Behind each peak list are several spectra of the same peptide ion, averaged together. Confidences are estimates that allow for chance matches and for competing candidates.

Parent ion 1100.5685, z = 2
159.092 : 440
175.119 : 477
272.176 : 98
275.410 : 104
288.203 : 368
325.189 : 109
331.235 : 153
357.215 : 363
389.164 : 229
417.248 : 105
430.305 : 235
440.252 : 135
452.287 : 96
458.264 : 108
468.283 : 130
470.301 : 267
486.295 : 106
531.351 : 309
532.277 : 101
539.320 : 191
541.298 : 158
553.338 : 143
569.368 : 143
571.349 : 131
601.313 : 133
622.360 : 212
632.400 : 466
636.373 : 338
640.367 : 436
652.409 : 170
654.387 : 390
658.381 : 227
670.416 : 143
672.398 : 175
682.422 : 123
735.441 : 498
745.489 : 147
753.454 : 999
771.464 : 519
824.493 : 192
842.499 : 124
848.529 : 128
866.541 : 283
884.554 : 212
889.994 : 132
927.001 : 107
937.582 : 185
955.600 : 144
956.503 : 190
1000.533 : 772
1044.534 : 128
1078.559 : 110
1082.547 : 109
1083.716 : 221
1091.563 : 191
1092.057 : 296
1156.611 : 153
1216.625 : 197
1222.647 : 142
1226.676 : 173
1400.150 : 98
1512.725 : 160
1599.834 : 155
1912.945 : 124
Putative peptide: AEFPRPQAFPNWQTLELR - strong
Molecular formula: C102H150N28O27
Calculated mass: 2199.1225 Da
Explained intensity: 24%
Ion assignments:
immonium W: 159.09
y1: 175.12
y2: 288.20
y3: 417.25
b5: 601.31
y15 2+: 927.00
y16 2+: 1000.53
b9: 1044.53
parent-H2O 2+: 1091.56
parent-NH3 2+: 1092.06
y9: 1156.61
y13: 1599.83
b16: 1912.95

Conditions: This one is from Escherichia coli. The data were collected using HCD fragmentation.